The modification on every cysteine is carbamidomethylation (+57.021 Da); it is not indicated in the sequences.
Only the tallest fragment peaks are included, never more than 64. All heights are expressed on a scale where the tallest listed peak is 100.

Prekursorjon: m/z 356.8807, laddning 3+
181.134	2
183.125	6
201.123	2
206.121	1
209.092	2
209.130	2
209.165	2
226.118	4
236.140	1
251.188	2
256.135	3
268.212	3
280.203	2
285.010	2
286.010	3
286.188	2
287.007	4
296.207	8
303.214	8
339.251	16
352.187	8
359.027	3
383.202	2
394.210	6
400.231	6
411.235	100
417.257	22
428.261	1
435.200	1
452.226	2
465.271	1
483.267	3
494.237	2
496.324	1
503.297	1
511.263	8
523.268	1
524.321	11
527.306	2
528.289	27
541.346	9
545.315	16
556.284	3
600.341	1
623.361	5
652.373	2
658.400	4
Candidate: [+26.0157]-RLDIQNKR (confidence 85%)
Modifications: an acetaldehyde adduct on the N-terminus
Theoretical neutral mass: 1067.6200 Da
Backbone bonds with an ion: 6 of 7
Source protein: Transcriptional regulator protein Pur-beta (PURB, Q96QR8)
Residues: 38-45
Taxon: Homo sapiens
Neutral mass: 1067.620 Da
Peak annotations: {"411.24": "b3", "528.29": "y4-17", "417.26": "y3", "545.32": "y4", "524.32": "b4", "303.21": "y2", "296.21": "b2", "183.13": "b1", "394.21": "b3-17", "400.23": "y3-17", "658.40": "y5", "268.21": "a2", "286.19": "y2-17", "527.31": "y4-18", "652.37": "b5", "209.13": "y3(2+)", "496.32": "a4", "206.12": "b3(2+)"}

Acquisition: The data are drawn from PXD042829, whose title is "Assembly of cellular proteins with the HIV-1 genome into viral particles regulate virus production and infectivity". The analysed material came from Homo sapiens. The sample: strain: Jurkat Flp-In T-REx; material: GFP-trap immunoprecipitate from cell lysate. The protease used was trypsin. The instrument used was Q Exactive. Processing: isotope clusters collapsed and converted to charge 1; other peaks left as measured.